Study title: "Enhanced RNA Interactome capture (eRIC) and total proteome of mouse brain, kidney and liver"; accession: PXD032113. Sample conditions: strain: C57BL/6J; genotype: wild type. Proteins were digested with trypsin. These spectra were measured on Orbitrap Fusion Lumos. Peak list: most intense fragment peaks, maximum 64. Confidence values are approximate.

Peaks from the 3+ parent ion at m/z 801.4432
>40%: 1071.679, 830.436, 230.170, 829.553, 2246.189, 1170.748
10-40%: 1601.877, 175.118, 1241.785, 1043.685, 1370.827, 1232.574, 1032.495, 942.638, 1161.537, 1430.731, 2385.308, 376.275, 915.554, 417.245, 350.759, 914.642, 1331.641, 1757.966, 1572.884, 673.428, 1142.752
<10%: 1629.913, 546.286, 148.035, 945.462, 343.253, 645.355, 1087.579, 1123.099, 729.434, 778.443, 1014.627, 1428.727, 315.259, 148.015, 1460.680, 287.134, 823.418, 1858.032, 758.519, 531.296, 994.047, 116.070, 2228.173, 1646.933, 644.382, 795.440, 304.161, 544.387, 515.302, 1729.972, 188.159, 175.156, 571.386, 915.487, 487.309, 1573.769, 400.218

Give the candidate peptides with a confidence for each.
  (+229.16)-LK(+229.16)ELEVAESDGQVELER (0.99)

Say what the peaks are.
y1: 175.118
tag ion: 230.170
y2-NH3: 287.134
y2: 304.161
a1: 315.259
b1: 343.253
b2²⁺: 350.759
y3-NH3: 400.218
y3: 417.245
int(K(+229.16)E): 487.309
y4: 546.286
y5: 645.355
b9²⁺: 729.434
p-H2O³⁺: 795.440
b3: 829.553
y7: 830.436
a4: 914.642
b4: 942.638
y8: 945.462
y9: 1032.495
a5: 1043.685
b5: 1071.679
a6: 1142.752
y10: 1161.537
b6: 1170.748
y11: 1232.574
b7: 1241.785
y12: 1331.641
b8: 1370.827
y13: 1460.680
b10: 1572.884
y14: 1573.769
b11: 1629.913
a12: 1729.972
b12: 1757.966

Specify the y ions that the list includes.
y1, y2, y3, y4, y5, y7, y8, y9, y10, y11, y12, y13 and y14.